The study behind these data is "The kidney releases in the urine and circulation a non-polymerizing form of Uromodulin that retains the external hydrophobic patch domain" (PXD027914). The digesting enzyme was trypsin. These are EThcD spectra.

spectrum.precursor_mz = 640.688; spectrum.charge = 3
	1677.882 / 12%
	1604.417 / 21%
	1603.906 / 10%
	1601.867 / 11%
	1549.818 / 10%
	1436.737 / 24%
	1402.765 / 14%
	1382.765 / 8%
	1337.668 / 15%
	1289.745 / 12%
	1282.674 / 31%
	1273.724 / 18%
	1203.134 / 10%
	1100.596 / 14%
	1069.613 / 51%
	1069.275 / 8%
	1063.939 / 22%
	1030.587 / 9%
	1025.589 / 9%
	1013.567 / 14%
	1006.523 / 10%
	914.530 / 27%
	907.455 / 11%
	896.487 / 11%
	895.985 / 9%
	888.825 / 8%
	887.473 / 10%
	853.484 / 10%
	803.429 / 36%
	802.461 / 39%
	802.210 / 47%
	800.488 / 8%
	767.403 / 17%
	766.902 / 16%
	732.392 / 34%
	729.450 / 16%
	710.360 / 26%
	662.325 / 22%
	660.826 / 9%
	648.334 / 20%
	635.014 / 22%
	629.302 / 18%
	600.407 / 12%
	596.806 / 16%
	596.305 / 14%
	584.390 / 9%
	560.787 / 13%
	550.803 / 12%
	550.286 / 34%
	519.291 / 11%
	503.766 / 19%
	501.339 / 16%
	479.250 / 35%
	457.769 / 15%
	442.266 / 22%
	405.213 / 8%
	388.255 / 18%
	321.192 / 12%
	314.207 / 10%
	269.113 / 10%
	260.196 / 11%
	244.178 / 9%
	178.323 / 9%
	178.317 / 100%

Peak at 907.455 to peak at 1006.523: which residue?
The step is 99.068; valine (V) has residue mass 99.068 and matches it.

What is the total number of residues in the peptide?
The peptide has 17 residues.

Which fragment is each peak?
* 260.196 = y2
* 388.255 = y3
* 501.339 = y4
* 600.407 = y5
* 729.450 = y6
* 800.488 = y7
* 914.530 = y8
* 457.769 = y8 2+
* 1289.745 = y11
* 244.178 = z2
* 584.390 = z5
* 1273.724 = z11
* 1402.765 = z12
* 405.213 = b4
* 907.455 = b8
* 1006.523 = b9
* 321.192 = c3
* 519.291 = c5
* 648.334 = c6
* 1337.668 = c12
* 1436.737 = c13
* 1549.818 = c14
* 1677.882 = c15
* 1601.867 = z14+H
* 635.014 = parent-NH3 3+

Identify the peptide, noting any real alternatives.
FGVTPEYLVNAEVLQIK
Conf.: secure, 99%

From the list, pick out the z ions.
z2, z5, z11 and z12.